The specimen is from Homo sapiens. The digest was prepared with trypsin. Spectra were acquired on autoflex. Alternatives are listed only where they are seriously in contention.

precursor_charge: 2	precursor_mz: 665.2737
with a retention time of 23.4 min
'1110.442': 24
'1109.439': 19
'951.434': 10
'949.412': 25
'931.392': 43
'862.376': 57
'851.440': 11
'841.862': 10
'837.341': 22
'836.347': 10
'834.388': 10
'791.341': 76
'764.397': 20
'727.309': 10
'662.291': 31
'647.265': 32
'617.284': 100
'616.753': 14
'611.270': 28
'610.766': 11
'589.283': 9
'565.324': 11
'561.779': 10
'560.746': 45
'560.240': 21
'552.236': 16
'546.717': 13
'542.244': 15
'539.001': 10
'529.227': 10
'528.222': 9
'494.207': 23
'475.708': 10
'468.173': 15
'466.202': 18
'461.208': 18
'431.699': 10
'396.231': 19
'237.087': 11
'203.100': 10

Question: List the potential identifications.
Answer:
1. RGS(ph)LPAEASC(cam)TT, probability 0.98

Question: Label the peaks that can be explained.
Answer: 468.173 is y_4 | 836.347 is y_8 | 494.207 is b_4 | 662.291 is b_6 | 791.341 is b_7 | 862.376 is b_8 | 431.699 is b_8 2+ | 949.412 is b_9 | 1109.439 is b_10 | 203.100 is y_2-H2O | 396.231 is b_4-H3PO4 | 764.397 is b_8-H3PO4 | 851.440 is b_9-H3PO4 | 931.392 is b_9-H2O | 466.202 is b_9-H2O 2+ | 546.717 is b_10-NH3 2+ | 834.388 is a_8 | 1110.442 is b_10 isotope

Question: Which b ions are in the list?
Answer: b4, b6, b7, b8, b9 and b10.

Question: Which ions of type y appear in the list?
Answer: y4 and y8.

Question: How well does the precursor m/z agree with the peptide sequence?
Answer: Error -7.8 ppm vs. calculated m/z 665.2789.